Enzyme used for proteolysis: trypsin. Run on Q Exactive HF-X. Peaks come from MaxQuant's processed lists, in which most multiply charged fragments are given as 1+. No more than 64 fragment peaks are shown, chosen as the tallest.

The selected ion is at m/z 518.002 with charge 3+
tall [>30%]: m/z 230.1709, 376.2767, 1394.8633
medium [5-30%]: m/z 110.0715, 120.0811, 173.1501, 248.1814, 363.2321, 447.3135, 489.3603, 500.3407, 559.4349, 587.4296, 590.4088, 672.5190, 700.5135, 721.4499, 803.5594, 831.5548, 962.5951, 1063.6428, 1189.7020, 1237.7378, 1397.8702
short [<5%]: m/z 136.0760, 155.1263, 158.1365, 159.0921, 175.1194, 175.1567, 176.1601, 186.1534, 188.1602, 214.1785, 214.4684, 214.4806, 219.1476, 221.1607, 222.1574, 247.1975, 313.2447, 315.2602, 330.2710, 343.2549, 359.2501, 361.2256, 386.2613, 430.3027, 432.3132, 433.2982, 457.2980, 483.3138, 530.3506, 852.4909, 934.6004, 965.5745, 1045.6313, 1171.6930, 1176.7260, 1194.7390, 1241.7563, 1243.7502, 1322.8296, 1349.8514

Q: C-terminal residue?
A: K, lysine.

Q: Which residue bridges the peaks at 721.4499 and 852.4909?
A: The difference is 131.0410, which corresponds to methionine (M), residue mass 131.0405.

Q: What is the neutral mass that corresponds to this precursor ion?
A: The m/z less the proton mass (1.00728), all multiplied by 3, is 1550.984 Da.

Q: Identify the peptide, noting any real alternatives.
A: (tmt)-K(tmt)LMMTLK(tmt) (confident)

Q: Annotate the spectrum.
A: {"376.2767": "y1+", "489.3603": "y2+", "590.4088": "y3+", "721.4499": "y4+", "361.2256": "y4++", "852.4909": "y5+", "965.5745": "y6+", "587.4296": "b1+", "700.5135": "b2+", "831.5548": "b3+", "962.5951": "b4+", "1063.6428": "b5+", "1176.7260": "b6+", "359.2501": "y1-NH3+", "1045.6313": "b5-H2O+", "559.4349": "a1+", "672.5190": "a2+", "803.5594": "a3+", "934.6004": "a4+", "230.1709": "cleaved tag"}

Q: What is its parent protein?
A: Protein RRP5 homolog (PDCD11, Q14690), residues 516 to 522.

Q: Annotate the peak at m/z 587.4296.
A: You are looking at b1+ at m/z 587.4296, which corresponds to the first residue (K), charge 1+.

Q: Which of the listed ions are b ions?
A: b1, b2, b3, b4, b5 and b6.

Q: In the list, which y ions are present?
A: y1, y2, y3, y4, y5 and y6.